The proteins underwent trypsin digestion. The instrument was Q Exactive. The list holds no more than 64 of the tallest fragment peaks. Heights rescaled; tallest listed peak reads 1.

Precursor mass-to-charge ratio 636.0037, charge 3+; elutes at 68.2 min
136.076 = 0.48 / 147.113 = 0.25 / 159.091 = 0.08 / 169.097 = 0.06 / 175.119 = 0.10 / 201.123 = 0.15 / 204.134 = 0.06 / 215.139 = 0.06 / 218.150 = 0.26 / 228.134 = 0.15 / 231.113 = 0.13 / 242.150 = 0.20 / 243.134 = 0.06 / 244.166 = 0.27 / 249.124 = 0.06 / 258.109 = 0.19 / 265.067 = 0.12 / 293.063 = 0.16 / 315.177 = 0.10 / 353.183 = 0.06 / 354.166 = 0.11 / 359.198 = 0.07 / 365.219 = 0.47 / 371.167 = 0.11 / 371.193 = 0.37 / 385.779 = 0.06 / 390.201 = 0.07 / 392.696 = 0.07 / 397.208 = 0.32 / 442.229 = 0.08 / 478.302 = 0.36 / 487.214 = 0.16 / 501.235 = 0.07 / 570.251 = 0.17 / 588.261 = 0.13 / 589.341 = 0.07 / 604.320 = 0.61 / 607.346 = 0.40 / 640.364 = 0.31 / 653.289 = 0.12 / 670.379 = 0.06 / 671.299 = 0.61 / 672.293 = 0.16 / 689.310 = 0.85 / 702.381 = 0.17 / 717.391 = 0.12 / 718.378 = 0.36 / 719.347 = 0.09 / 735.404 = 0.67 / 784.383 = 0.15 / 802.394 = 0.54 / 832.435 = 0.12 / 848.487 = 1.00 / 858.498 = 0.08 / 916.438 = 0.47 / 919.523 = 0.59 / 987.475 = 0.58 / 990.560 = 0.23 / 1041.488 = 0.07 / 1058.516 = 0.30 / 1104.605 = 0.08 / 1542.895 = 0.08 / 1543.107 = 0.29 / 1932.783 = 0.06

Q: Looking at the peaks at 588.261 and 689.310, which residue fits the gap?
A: The gap is 101.049, which matches threonine (T), residue mass 101.048.

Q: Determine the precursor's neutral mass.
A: Subtract 1.00728 from the m/z and multiply the result by 3: 1904.989 Da.

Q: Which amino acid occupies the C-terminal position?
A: Lysine (K).

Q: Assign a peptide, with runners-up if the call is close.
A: KNEDTTLNAALQELFAK [99%]

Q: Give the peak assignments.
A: y(7)+ at 848.487 | b(6)+ at 689.310 | y(6)+ at 735.404 | b(6)-H2O+ at 671.299 | y(8)+ at 919.523 | b(9)+ at 987.475 | b(7)+ at 802.394 | y(3)+ at 365.219 | b(8)+ at 916.438 | y(5)+ at 607.346 | int LQE at 371.193 | y(4)+ at 478.302 | y(6)-NH3+ at 718.378 | b(10)+ at 1058.516 | y(2)+ at 218.150 | y(1)+ at 147.113 | y(9)+ at 990.560 | int LQ at 242.150 | int QE at 258.109 | b(5)-H2O+ at 570.251 | b(4)+ at 487.214 | int LN at 228.134 | y(2)-NH3+ at 201.123 | b(7)-H2O+ at 784.383 | b(5)+ at 588.261 | y(6)-H2O+ at 717.391 | y(15)++ at 832.435 | int ALQE at 442.229 | y(10)+ at 1104.605 | b(10)-NH3+ at 1041.488 | int ELF at 390.201 | y(6)-H2O++ at 359.198 | b(7)-H2O++ at 392.696 | int EL at 243.134 | int LQE-H2O at 353.183 | int TL at 215.139

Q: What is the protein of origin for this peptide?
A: HEAT repeat domain-containing protein (FUT82_02770, A0AAE6IRJ1, Treponema phagedenis), residues 92 to 108 (not unique: other genes encoding it, 1).

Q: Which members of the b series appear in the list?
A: b4, b5, b6, b7, b8, b9 and b10.